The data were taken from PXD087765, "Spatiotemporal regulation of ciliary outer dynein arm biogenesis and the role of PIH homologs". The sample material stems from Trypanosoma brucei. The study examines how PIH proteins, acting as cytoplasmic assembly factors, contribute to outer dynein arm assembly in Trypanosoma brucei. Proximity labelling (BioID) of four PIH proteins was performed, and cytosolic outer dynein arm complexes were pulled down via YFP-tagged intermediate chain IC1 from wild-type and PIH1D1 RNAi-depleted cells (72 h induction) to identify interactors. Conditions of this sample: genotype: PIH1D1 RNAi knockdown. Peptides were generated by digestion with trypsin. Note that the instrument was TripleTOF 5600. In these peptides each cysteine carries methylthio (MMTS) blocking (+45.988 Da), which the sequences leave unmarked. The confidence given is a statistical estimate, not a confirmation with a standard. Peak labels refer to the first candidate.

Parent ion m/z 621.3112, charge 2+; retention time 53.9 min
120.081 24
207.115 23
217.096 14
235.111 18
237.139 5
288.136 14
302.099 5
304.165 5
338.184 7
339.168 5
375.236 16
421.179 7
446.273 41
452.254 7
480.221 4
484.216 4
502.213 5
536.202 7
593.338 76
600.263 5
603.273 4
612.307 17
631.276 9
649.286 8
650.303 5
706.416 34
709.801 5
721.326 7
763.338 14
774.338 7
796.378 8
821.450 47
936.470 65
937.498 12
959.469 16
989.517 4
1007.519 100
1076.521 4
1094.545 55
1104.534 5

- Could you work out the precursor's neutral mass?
  Take the m/z, subtract 1.00728, multiply what remains by 2, and you get 1240.608 Da.

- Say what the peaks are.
  y_3 = 375.236 | y_4 = 446.273 | y_5 = 593.338 | y_6 = 706.416 | y_7 = 821.450 | y_8 = 936.470 | y_9 = 1007.519 | y_10 = 1094.545 | b_2 = 235.111 | b_4 = 421.179 | b_5 = 536.202 | b_6 = 649.286 | b_7 = 796.378 | y_9-H2O = 989.517 | y_10-H2O = 1076.521 | b_2-H2O = 217.096 | b_3-H2O = 288.136 | b_6-H2O = 631.276 | a_2 = 207.115 | prec-H2O 2+ = 612.307 | int(ADD) = 302.099 | F immonium = 120.081

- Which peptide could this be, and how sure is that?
  FSADDLFASLR
ID confidence: very strong

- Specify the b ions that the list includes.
  b2, b4, b5, b6 and b7.

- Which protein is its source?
  Translation initiation factor eIF2B subunit delta (Tb11.1400, Q4FKA6), residues 314 to 324.